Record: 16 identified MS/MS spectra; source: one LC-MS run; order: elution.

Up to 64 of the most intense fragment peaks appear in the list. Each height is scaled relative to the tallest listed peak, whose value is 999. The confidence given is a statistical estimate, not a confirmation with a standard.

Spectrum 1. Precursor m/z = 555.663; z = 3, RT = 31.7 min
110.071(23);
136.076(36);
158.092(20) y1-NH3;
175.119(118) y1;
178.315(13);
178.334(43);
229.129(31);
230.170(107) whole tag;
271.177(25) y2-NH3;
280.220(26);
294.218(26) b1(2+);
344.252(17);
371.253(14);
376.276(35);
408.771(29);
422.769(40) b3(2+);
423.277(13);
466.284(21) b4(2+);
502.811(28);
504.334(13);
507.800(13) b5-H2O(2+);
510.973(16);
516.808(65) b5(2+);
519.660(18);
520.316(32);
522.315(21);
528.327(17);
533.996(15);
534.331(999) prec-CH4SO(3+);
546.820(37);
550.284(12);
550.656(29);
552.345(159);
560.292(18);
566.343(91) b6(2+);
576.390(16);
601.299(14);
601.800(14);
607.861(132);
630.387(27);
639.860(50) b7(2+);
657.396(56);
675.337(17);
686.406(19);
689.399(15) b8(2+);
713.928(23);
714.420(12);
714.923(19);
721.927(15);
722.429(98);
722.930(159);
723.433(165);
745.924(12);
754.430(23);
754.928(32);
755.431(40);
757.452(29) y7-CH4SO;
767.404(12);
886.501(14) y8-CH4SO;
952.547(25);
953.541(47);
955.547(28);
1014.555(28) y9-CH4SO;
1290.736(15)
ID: [+229.1629]-K[+229.1629]QESTVM[+15.9949]VLR
Confidence: 0.90
Modifications: a TMT 6/10/11-plex tag on the N-terminus, a TMT 6/10/11-plex tag on K1 and oxidation on M7 | Theoretical neutral mass: 1663.9697 Da | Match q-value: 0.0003 | Protein match: Poly(U)-binding-splicing factor PUF60 (PUF60, Q9UHX1) | Observed mass: 1663.967 Da | Order taken from the database: Q2-E3

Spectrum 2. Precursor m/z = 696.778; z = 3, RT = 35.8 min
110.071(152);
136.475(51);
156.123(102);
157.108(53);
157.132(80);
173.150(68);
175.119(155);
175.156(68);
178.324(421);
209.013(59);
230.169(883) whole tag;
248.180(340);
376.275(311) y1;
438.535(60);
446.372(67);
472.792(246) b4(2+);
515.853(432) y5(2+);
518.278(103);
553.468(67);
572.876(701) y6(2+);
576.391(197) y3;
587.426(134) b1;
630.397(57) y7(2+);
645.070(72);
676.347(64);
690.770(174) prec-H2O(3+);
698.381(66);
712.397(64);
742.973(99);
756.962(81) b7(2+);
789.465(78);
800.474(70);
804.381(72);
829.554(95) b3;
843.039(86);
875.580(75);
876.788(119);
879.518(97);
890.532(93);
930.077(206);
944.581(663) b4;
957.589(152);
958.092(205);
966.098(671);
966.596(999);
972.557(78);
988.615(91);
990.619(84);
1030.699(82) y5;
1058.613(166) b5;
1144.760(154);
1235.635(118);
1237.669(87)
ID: [+229.1629]-K[+229.1629]LEDNPK[+229.1629]SLK[+229.1629]
Confidence: 0.99
Modifications: a TMT 6/10/11-plex tag on the N-terminus, a TMT 6/10/11-plex tag on K1, a TMT 6/10/11-plex tag on K7 and a TMT 6/10/11-plex tag on K10 | Theoretical neutral mass: 2087.3126 Da | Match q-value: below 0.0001 | Protein match: Elongation factor 1-alpha 2 (EEF1A2, Q05639) | Observed mass: 2087.312 Da | Order taken from the database: L2-E3, P6-K7, S8-L9

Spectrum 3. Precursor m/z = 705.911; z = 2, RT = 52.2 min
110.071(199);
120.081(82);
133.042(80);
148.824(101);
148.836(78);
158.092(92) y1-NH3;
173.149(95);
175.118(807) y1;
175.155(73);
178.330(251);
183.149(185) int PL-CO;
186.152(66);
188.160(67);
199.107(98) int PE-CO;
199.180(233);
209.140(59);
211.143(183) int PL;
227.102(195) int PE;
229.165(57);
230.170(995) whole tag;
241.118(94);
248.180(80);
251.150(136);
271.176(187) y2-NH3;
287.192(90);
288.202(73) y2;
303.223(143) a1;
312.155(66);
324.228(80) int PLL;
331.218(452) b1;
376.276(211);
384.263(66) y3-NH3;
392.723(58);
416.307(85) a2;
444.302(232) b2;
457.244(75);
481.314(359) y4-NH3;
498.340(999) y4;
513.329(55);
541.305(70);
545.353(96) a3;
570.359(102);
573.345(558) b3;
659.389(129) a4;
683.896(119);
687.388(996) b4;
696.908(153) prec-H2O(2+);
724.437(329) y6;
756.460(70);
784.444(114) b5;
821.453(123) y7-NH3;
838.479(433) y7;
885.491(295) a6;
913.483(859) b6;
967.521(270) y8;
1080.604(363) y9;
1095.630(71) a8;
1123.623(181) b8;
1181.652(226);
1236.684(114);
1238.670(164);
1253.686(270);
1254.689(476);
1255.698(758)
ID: [+229.1629]-TLENPEPLLR
Confidence: 0.99
Modifications: a TMT 6/10/11-plex tag on the N-terminus | Theoretical neutral mass: 1409.8081 Da | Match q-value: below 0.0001 | Protein match: TRPM8 channel-associated factor 1 (TCAF1, Q9Y4C2) | Observed mass: 1409.807 Da | Order taken from the database: P7-L8

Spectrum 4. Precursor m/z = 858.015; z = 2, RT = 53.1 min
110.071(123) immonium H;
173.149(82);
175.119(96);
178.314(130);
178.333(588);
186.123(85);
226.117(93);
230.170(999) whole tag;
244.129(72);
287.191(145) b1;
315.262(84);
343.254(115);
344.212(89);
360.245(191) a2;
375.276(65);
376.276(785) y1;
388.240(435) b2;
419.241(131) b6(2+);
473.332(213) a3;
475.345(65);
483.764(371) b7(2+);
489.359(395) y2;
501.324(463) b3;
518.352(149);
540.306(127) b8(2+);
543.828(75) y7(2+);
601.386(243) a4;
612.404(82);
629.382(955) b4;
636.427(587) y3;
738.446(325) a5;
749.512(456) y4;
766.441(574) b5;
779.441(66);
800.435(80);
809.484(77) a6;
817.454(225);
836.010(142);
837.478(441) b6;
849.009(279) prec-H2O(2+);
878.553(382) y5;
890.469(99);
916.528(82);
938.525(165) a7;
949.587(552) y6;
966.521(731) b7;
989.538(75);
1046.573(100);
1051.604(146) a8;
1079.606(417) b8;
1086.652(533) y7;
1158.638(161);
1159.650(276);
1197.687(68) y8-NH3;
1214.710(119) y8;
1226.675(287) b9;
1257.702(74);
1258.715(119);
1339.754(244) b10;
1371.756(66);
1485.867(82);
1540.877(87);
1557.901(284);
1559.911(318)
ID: [+229.1629]-GTLQHAEIFLK[+229.1629]
Confidence: 0.99
Modifications: a TMT 6/10/11-plex tag on the N-terminus and a TMT 6/10/11-plex tag on K11 | Theoretical neutral mass: 1714.0183 Da | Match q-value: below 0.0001 | Protein match: Cystathionine gamma-lyase (CTH, P32929) | Observed mass: 1714.015 Da | Order taken from the database: none

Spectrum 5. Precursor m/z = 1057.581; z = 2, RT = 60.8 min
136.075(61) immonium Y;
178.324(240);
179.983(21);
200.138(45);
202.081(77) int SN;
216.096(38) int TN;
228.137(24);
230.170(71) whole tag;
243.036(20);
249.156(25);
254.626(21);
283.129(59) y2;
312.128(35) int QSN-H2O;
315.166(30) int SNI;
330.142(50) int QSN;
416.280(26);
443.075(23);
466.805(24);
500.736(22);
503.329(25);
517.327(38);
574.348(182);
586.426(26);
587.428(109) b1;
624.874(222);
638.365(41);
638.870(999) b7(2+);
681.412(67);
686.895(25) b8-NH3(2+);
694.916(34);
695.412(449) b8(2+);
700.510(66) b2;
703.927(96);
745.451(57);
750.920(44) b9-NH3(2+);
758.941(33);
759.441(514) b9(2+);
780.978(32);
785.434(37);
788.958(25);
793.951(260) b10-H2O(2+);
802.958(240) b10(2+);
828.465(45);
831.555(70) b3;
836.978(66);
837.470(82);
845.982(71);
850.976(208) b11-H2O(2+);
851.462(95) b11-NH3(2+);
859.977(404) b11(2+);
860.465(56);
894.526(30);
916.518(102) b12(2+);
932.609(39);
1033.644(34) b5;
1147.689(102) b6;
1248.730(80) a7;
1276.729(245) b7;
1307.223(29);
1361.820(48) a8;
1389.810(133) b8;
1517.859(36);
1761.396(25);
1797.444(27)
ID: [+229.1629]-K[+229.1629]LMTTNEIQSNIYT
Confidence: 0.99
Modifications: a TMT 6/10/11-plex tag on the N-terminus and a TMT 6/10/11-plex tag on K1 | Theoretical neutral mass: 2113.1495 Da | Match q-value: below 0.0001 | Protein match: Proteasome assembly chaperone 1 (PSMG1, O95456) | Observed mass: 2113.147 Da | Order taken from the database: Y13-T14

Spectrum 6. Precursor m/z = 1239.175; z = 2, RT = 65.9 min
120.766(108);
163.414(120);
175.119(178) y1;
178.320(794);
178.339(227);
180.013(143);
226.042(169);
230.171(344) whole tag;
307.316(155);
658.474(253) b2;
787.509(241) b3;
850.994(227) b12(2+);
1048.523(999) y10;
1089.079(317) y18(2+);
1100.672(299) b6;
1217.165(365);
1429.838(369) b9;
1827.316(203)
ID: [+229.1629]-AK[+229.1629]EALELTDTGLLSGSEER
Confidence: 0.90
Modifications: a TMT 6/10/11-plex tag on the N-terminus and a TMT 6/10/11-plex tag on K2 | Theoretical neutral mass: 2476.3426 Da | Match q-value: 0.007 | Protein match: Cytoplasmic dynein 1 heavy chain 1 (DYNC1H1, Q14204) | Observed mass: 2476.335 Da | Order taken from the database: A4-E6, L7-D9, T10-L12, L13-E18

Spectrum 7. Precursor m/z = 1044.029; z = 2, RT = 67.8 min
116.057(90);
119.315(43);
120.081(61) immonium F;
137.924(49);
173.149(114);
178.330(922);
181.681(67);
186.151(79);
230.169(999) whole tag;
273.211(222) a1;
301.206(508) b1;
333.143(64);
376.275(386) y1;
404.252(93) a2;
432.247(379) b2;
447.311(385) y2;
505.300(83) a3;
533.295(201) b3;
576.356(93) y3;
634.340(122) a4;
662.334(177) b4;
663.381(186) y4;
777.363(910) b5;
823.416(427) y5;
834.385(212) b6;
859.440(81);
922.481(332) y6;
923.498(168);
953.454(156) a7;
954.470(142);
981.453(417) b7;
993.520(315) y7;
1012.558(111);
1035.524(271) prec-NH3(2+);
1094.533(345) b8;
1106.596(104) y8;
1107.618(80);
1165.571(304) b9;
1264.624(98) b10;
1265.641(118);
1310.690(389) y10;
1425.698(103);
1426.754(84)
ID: [+229.1629]-AMTEDGFLAVC[+57.0215]SEAK[+229.1629]
Confidence: 0.99
Modifications: a TMT 6/10/11-plex tag on the N-terminus, carbamidomethylation on C11 and a TMT 6/10/11-plex tag on K15 | Theoretical neutral mass: 2086.0481 Da | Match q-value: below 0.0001 | Protein match: Asparagine synthetase [glutamine-hydrolyzing] (ASNS, P08243) | Observed mass: 2086.043 Da | Order taken from the database: none

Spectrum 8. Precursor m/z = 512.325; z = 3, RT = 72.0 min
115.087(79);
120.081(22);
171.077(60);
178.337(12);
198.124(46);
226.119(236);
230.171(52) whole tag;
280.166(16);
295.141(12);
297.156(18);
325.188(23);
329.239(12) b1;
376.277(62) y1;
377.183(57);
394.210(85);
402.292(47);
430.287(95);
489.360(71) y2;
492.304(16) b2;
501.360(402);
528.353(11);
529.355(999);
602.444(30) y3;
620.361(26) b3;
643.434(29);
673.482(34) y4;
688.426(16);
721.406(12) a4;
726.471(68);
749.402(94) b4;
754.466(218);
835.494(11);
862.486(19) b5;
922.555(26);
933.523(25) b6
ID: [+229.1629]-VYQEIAILK[+229.1629]
Confidence: 0.90
Modifications: a TMT 6/10/11-plex tag on the N-terminus and a TMT 6/10/11-plex tag on K9 | Theoretical neutral mass: 1533.9536 Da | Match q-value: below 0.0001 | Observed mass: 1533.953 Da | Order taken from the database: none

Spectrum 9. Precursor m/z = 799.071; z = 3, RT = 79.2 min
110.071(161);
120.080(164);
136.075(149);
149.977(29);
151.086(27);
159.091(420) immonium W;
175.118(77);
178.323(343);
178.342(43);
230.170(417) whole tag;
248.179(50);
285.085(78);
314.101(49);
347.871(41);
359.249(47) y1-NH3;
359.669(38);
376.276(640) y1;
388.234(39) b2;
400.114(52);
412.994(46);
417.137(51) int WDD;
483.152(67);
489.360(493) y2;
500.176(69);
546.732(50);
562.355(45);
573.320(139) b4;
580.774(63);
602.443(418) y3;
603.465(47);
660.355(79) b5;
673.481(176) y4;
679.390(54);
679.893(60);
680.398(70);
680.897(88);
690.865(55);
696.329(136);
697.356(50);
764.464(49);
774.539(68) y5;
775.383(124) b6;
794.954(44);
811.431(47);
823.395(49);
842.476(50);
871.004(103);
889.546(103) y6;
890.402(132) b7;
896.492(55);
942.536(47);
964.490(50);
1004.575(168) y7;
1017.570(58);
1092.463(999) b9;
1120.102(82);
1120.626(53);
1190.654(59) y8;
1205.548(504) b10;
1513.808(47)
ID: [+229.1629]-GTGQSDDSDIWDDTALIK[+229.1629]
Confidence: 0.99
Modifications: a TMT 6/10/11-plex tag on the N-terminus and a TMT 6/10/11-plex tag on K18 | Theoretical neutral mass: 2394.1956 Da | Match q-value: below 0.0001 | Protein match: Survival motor neuron protein (SMN1, Q16637) | Observed mass: 2394.191 Da | Order taken from the database: G1-T2, G3-Q4, S8-D9

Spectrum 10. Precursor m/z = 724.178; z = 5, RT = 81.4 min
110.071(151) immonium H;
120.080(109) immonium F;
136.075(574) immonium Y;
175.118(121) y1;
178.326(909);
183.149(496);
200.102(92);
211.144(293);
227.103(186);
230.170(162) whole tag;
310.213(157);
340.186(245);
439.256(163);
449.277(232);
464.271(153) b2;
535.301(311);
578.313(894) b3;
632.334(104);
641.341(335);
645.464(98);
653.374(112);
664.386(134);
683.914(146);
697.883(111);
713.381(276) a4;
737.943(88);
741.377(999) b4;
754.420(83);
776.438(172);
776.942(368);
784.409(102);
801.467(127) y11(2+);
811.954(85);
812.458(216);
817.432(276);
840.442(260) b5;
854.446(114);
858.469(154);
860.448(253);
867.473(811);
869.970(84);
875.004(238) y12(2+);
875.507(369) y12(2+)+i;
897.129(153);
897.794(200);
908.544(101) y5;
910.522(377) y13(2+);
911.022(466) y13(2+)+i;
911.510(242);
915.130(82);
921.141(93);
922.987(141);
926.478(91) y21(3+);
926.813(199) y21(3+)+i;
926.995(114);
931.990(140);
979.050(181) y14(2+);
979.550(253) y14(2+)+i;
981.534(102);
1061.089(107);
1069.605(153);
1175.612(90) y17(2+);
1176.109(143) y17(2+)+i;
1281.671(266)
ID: [+229.1629]-AYNYVAQEVDDYHAFQTLTHIYNK[+229.1629]VR
Confidence: 0.90
Modifications: a TMT 6/10/11-plex tag on the N-terminus and a TMT 6/10/11-plex tag on K24 | Theoretical neutral mass: 3615.8516 Da | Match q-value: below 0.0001 | Protein match: UDP-glucose:glycoprotein glucosyltransferase 1 (UGGT1, Q9NYU2) | Observed mass: 3615.854 Da | Order taken from the database: A1-Y2, A6-V9, D10-Y12, Q16-I21, Y22-V25

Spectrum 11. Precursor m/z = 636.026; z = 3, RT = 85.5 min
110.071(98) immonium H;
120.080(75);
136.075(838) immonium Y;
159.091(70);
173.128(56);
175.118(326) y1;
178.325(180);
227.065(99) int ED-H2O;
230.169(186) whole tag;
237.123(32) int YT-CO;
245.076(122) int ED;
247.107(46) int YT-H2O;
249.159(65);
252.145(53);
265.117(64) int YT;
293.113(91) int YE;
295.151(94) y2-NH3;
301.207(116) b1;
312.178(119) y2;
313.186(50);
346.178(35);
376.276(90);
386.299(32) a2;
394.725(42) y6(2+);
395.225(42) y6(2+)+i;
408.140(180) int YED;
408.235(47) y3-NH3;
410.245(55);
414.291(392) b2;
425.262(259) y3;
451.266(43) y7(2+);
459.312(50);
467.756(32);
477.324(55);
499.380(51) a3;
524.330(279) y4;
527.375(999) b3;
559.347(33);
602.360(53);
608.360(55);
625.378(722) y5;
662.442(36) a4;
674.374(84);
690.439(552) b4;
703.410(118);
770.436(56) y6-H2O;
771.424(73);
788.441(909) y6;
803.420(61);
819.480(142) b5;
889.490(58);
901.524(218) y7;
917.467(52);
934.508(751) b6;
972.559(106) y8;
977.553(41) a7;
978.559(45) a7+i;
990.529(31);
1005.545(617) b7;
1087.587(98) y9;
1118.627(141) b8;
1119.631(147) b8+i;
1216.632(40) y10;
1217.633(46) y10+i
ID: [+229.1629]-ALLYEDALYTVLHR
Confidence: 0.99
Modifications: a TMT 6/10/11-plex tag on the N-terminus | Theoretical neutral mass: 1905.0563 Da | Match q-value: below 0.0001 | Protein match: Protein unc-13 homolog D (UNC13D, Q70J99) | Observed mass: 1905.056 Da | Order taken from the database: none

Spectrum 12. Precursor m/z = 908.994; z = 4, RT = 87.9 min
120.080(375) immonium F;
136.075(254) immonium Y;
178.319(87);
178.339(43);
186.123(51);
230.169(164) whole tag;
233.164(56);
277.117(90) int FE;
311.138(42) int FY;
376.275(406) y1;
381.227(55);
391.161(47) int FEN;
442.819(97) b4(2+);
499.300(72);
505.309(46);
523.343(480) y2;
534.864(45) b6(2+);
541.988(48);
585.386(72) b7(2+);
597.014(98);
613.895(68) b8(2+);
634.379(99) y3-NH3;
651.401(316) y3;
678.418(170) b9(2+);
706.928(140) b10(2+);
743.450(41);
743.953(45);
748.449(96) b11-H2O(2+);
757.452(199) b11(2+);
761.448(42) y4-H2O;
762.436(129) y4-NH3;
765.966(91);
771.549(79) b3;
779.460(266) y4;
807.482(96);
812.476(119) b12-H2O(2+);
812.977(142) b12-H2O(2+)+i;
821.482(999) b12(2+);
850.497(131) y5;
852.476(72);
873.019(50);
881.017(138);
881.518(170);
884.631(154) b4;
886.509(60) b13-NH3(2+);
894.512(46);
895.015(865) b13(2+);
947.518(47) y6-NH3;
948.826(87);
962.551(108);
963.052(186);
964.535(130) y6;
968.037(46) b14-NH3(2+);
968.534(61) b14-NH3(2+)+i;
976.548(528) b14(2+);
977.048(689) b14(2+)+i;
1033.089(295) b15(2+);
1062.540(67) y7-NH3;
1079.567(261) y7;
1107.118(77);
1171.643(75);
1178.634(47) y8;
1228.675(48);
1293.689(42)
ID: [+229.1629]-ALK[+229.1629]LPSTGEGTQFYLFENVDNAQQFK[+229.1629]
Confidence: 0.99
Modifications: a TMT 6/10/11-plex tag on the N-terminus, a TMT 6/10/11-plex tag on K3 and a TMT 6/10/11-plex tag on K26 | Theoretical neutral mass: 3631.9495 Da | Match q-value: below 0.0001 | Protein match: Heme oxygenase 2 (HMOX2, P30519) | Observed mass: 3631.947 Da | Order taken from the database: A1-K3, P5-S6, F16-N18

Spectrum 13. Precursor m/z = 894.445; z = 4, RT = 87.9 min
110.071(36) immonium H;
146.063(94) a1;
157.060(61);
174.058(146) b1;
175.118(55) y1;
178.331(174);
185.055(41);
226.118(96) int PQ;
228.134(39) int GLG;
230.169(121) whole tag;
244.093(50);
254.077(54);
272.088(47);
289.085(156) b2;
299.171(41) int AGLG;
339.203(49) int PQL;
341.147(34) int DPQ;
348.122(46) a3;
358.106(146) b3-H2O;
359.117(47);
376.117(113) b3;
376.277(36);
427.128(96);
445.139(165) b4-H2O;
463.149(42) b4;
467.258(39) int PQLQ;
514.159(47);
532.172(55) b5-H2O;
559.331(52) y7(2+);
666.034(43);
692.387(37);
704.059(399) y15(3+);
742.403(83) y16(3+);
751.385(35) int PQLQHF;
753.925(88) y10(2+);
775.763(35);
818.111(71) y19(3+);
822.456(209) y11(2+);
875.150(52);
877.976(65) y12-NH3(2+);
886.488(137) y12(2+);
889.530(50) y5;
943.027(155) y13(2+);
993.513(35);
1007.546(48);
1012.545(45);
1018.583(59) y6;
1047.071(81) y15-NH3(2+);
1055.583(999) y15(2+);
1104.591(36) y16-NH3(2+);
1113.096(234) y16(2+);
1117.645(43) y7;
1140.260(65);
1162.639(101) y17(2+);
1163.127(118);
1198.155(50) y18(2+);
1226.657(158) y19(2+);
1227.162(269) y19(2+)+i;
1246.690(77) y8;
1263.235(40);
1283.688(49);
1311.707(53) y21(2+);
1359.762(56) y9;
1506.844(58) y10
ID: [+42.0106]-MDSSSSSSAAGLGAVDPQLQHFIEVETQK[+229.1629]QR
Confidence: 0.99
Modifications: acetylation on the N-terminus and a TMT 6/10/11-plex tag on K29 | Theoretical neutral mass: 3573.7572 Da | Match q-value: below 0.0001 | Protein match: Mitochondrial import inner membrane translocase subunit Tim8 A (TIMM8A, O60220) | Observed mass: 3573.751 Da | Order taken from the database: S5-A10, G11-L12, P17-Q18, T27-Q30

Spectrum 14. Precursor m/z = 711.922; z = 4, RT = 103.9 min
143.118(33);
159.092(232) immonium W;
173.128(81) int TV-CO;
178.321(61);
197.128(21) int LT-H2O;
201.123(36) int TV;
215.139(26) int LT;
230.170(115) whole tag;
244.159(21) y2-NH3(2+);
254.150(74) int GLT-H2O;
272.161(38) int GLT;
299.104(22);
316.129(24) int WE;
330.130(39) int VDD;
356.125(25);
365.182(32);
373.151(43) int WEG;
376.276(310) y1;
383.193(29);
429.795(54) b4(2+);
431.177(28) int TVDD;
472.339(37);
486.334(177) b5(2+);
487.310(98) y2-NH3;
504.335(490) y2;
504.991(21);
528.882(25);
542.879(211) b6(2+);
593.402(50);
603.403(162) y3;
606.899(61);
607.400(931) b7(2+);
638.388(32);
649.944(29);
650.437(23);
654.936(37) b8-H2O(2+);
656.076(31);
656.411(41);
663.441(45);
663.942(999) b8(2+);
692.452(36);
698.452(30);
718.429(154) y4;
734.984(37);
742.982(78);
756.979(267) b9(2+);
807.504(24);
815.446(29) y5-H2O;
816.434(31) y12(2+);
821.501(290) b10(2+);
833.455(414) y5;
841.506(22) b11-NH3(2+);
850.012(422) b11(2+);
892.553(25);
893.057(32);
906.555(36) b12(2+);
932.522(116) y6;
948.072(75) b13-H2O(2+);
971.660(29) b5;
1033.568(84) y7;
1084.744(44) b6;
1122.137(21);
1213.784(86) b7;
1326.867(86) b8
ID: [+229.1629]-K[+229.1629]GLTLIELWEGLTVDDVQK[+229.1629]
Confidence: 0.99
Modifications: a TMT 6/10/11-plex tag on the N-terminus, a TMT 6/10/11-plex tag on K1 and a TMT 6/10/11-plex tag on K19 | Theoretical neutral mass: 2843.6617 Da | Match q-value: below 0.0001 | Protein match: Succinyl-CoA:3-ketoacid coenzyme A transferase 1, mitochondrial (OXCT1, P55809) | Observed mass: 2843.659 Da | Order taken from the database: K1-T4

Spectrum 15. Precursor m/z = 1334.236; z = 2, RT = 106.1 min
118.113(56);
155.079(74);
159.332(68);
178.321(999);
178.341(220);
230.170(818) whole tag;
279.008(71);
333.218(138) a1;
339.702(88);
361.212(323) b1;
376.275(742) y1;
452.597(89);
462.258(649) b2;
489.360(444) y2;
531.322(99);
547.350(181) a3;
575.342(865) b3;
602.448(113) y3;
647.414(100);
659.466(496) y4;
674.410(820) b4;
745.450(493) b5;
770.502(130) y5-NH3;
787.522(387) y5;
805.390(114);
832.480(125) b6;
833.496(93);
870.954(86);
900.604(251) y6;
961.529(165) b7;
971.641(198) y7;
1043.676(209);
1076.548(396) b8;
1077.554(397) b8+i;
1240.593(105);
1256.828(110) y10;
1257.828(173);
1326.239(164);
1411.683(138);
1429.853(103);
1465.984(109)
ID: [+229.1629]-MTLVASEDYGDTLAAIQGLLK[+229.1629]
Confidence: 0.99
Modifications: a TMT 6/10/11-plex tag on the N-terminus and a TMT 6/10/11-plex tag on K21 | Theoretical neutral mass: 2666.4606 Da | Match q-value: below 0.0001 | Protein match: Spectrin alpha chain, non-erythrocytic 1 (SPTAN1, Q13813) | Observed mass: 2666.457 Da | Order taken from the database: Y9-D11, T12-A14

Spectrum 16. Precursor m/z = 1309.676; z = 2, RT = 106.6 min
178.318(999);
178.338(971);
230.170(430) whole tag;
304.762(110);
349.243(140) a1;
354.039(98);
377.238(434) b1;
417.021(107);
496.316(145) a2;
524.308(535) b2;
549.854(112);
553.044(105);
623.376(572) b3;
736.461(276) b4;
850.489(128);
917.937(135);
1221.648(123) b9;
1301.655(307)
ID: [+229.1629]-FFVLNNEAGLLEYFVNEQSR
Confidence: 0.90
Modifications: a TMT 6/10/11-plex tag on the N-terminus | Theoretical neutral mass: 2617.3379 Da | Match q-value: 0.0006 | Protein match: Oxysterol-binding protein-related protein 11 (OSBPL11, Q9BXB4) | Observed mass: 2617.337 Da | Order taken from the database: N5-G9, L10-R20

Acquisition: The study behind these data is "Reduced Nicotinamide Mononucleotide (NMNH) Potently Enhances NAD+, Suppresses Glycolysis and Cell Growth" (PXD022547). The sample was sourced from Homo sapiens. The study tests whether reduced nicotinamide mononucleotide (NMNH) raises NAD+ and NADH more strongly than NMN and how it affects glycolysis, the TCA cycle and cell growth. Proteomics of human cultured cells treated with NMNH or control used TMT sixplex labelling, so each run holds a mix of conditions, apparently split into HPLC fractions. Proteins were cut into peptides with trypsin. The mass spectrometer used was Orbitrap Fusion Lumos, with HCD as the fragmentation method.